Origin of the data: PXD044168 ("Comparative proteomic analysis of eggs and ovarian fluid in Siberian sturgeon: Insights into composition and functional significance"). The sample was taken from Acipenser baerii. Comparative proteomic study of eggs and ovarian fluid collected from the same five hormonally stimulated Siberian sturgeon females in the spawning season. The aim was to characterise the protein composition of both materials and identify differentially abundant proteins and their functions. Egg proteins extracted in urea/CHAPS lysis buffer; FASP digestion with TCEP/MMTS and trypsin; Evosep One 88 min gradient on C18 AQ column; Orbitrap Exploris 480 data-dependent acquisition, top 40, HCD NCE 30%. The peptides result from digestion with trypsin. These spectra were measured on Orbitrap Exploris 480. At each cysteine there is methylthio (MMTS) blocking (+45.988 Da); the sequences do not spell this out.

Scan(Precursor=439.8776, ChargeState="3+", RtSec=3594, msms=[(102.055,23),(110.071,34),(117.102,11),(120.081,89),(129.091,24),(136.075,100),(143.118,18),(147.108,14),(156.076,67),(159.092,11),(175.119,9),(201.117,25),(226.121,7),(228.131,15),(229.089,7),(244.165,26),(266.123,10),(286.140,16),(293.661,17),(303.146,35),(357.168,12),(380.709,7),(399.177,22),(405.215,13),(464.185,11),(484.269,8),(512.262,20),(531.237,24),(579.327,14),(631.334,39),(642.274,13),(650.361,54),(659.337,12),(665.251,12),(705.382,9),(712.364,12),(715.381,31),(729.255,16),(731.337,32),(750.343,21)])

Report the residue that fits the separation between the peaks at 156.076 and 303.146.
The gap is 147.070, which matches phenylalanine (F), residue mass 147.068.

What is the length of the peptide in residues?
Length: 11 residues.

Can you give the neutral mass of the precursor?
1316.611 Da [(m/z − 1.00728) × 3].

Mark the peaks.
156.08 = y1+, 303.15 = y2+, 531.24 = y4+, 266.12 = y4++, 399.18 = b4+, 512.26 = b5+, 659.34 = b6+, 642.27 = y5-NH3+, 484.27 = a5+, 631.33 = a6+, 110.07 = Imm-H, 120.08 = Imm-F

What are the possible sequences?
GFHGLFQPMFH
Estimated confidence: 99%